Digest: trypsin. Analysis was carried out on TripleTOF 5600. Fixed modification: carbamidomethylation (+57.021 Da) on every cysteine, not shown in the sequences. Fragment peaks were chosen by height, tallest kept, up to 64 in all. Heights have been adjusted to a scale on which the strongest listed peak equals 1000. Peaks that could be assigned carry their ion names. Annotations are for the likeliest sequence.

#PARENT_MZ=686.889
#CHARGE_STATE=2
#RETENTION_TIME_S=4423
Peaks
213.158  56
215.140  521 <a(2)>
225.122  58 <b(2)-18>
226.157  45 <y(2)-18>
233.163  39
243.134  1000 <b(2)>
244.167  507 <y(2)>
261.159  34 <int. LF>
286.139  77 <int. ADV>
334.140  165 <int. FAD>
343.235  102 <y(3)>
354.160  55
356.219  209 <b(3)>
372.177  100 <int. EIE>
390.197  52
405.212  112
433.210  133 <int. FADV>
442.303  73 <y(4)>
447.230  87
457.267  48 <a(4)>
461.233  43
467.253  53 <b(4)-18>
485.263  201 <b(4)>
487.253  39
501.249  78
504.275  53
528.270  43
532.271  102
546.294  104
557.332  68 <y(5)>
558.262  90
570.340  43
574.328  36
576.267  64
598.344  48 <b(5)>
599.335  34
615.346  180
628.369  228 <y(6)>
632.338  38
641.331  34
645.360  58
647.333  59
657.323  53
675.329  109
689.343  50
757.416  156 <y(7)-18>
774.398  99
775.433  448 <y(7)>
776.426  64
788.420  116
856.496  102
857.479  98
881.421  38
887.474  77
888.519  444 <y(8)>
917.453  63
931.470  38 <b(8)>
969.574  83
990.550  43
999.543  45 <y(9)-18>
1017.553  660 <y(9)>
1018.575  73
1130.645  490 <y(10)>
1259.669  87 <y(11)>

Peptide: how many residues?
Number of residues: 12.

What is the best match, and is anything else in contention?
IEIELFADVVPK [99%]

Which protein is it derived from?
Peptidyl-prolyl cis-trans isomerase (GSONMT00050988001, A0A060XG86), residues 20 to 31.

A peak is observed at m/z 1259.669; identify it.
The identity of the m/z 1259.669 peak is y(11): the last 11 residues (EIELFADVVPK), charge 1+.

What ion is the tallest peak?
The signal at m/z 243.134 corresponds to b(2), namely the first 2 residues (IE), charge 1+.

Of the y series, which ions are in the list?
y2, y3, y4, y5, y6, y7, y8, y9, y10 and y11.